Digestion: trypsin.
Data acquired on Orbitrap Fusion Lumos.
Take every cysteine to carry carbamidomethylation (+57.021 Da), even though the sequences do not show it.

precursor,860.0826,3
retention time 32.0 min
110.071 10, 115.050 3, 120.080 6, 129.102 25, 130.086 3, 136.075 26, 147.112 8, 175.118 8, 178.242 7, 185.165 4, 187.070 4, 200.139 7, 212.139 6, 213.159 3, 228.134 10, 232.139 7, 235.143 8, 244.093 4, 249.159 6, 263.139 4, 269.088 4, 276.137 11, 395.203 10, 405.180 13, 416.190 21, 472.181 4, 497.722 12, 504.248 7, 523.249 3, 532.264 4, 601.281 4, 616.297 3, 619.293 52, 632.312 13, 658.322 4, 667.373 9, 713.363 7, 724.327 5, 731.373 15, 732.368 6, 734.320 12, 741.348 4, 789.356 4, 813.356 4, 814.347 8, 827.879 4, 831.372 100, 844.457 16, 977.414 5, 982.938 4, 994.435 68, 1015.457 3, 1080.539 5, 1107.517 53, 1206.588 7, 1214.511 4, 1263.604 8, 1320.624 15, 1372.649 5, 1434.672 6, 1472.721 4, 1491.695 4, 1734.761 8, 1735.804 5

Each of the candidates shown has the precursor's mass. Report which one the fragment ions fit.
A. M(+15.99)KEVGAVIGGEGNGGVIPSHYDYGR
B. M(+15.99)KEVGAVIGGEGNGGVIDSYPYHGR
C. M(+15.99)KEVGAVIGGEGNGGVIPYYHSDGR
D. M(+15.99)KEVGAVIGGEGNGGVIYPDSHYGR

D, i.e. M(+15.99)KEVGAVIGGEGNGGVIYPDSHYGR.

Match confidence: near certain, 99%
Fragment annotation:
y7 831.372
y8 994.435
y9 1107.517
y5 619.293
imm. Y 136.075
y7²⁺ 416.190
b8 844.457
b7 731.373
y12 1320.624
b6 632.312
b3 405.180
y8²⁺ 497.722
y6 734.320
b2 276.137
imm. H 110.071
y3 395.203
internal-VGA 228.134
b7-CH4SO 667.373
y1 175.118
y11 1263.604
y7-NH3 814.347
b4 504.248
b7-H2O 713.363
y2 232.139
y10 1206.588
b2-CH4SO 212.139
y13 1434.672
b15 1372.649
y8-NH3 977.414
b14²⁺ 658.322
y14 1491.695
internal-GGE 244.093
y4 532.264
y5-H2O 601.281
internal-VI-CO 185.165
y7-H2O 813.356
internal-GE 187.070
internal-GG 115.050
internal-VI 213.159